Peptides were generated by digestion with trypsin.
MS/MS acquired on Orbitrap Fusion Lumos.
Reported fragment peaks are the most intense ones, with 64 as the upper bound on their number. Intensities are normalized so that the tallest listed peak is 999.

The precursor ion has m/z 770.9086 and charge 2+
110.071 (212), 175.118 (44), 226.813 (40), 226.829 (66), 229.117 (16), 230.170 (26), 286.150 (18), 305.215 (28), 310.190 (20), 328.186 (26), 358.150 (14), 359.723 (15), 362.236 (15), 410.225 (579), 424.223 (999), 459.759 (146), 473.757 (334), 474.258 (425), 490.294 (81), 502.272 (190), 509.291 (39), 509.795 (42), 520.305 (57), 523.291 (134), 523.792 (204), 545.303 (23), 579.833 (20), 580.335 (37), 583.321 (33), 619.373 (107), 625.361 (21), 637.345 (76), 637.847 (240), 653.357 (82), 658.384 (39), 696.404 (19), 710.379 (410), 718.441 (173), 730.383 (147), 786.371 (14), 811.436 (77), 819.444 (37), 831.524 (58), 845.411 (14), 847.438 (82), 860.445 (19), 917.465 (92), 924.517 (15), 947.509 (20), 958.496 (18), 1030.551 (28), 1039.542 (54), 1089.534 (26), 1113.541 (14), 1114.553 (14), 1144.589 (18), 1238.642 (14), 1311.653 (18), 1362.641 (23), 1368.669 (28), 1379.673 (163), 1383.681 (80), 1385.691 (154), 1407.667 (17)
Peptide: (+304.21)-FMIDIDQAQR
P(correct): 0.90
Molecular formula: C61[13C]7H110N16[15N]2O20S
Calculated monoisotopic mass: 1539.8040 Da
Mass error: -0.9 ppm
Share of listed intensity explained: 11%
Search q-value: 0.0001
Residues whose order the peaks leave open: Q7-A8
Ions assigned: y4 at 502.272, y6 at 730.383, b4 at 811.436, b6 at 1039.542, y1 at 175.118, b2 at 583.321, cleaved tag at 305.215, y9 at 1089.534, b3 at 696.404, y8 at 958.496, y2-NH3 at 286.150, b5 at 924.517, y7 at 845.411, b8 at 1238.642
Likely co-fragmented peptide: (+304.21)-NTVVIM(+15.99)TSNLGSDLIQER, 3+, precursor 770.75. Ions: b2 at 520.305, y4 at 545.303, b3 at 619.373, y5 at 658.384, b4 at 718.441, b5 at 831.524, y7 at 860.445, y8 at 917.465, y9 at 1030.551, y10 at 1144.589